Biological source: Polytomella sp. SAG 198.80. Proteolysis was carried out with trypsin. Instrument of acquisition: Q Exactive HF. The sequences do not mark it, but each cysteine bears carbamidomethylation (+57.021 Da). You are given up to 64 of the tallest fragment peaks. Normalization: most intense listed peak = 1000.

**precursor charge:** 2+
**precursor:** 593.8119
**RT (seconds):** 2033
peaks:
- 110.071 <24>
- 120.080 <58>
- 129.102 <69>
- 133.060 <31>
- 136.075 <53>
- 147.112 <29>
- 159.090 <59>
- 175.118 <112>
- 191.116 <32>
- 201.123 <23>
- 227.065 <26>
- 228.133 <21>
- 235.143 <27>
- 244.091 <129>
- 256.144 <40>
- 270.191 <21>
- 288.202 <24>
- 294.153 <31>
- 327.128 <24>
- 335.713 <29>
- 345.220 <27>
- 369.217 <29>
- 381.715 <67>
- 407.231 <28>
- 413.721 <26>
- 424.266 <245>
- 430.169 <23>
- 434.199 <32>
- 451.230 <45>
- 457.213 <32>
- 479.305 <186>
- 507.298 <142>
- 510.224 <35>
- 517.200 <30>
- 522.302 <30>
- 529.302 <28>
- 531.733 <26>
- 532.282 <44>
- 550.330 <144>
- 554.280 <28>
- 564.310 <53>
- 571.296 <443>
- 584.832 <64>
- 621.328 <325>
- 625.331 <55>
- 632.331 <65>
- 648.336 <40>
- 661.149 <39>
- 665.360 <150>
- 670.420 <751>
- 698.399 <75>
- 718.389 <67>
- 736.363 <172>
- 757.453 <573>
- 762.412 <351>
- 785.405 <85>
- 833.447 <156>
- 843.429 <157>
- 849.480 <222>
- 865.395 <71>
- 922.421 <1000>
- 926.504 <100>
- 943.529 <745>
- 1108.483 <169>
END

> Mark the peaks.
159.090 = immonium W | 175.118 = y_1 | 227.065 = b_2-NH3 | 244.091 = b_2 | 270.191 = y_2-H2O | 288.202 = y_2 | 335.713 = y_6^2 | 430.169 = b_3 | 517.200 = b_4 | 670.420 = y_6 | 757.453 = y_7 | 926.504 = y_8-NH3 | 943.529 = y_8

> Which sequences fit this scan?
DQWSPALTLR
Conf.: 98%

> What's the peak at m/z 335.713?
Identity of m/z 335.713: y_6^2 - the last 6 residues (PALTLR), charge 2+.

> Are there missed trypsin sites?
Zero missed sites.

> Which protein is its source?
E2 ubiquitin-conjugating enzyme (PPAR00522_LOCUS8571, A0A7S0V1Z9, Polytomella parva), residues 93 to 102.

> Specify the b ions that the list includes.
b2, b3 and b4.